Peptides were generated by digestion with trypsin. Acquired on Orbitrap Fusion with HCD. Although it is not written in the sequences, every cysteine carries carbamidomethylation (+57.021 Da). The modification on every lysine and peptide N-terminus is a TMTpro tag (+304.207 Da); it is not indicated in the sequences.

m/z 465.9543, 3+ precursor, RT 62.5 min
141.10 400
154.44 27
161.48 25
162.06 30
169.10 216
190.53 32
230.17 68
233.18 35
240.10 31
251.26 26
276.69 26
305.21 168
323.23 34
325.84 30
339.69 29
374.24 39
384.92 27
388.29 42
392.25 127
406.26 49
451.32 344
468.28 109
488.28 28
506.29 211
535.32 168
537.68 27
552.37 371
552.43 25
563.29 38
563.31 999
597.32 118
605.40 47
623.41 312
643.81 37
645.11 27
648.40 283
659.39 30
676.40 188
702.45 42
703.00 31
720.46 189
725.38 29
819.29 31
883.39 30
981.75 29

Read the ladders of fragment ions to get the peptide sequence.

Precursor: m/z 465.9543; charge: 3+; neutral mass: 1394.841 Da.

y series, read from the C-terminus, beginning at water plus a proton (19.018):
y1 451.32: +432.30 = K(+304.21)
y2 552.37: +101.05 = T
y3 623.41: +71.04 = A
y4 720.46: +97.05 = P
Difference between MH+ and the last y ion: 675.39 = an unassigned stretch

From the N-terminus, the b series, with one proton (1.007) as its origin:
b1 392.25: +391.24 = S with the terminal +304.21
b2 506.29: +114.04 = N
b3 563.31: +57.02 = G
b4 676.40: +113.09 = L/I

For the matched peptide, SNGLPATK, the calculated mass is 1394.838 Da. The mass differences alone cannot distinguish L from I.

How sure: 0.99
Interpreted peaks: b(3) = 563.31, internal PA-28 = 141.10, y(2) = 552.37, y(1) = 451.32, y(3) = 623.41, a(4) = 648.40, internal PA = 169.10, b(2) = 506.29, y(4) = 720.46, b(4) = 676.40, a(3) = 535.32, tag ion = 305.21, b(1) = 392.25, y(3)-18 = 605.40, y(4)-18 = 702.45, b(2)-18 = 488.28, y(2)(2+) = 276.69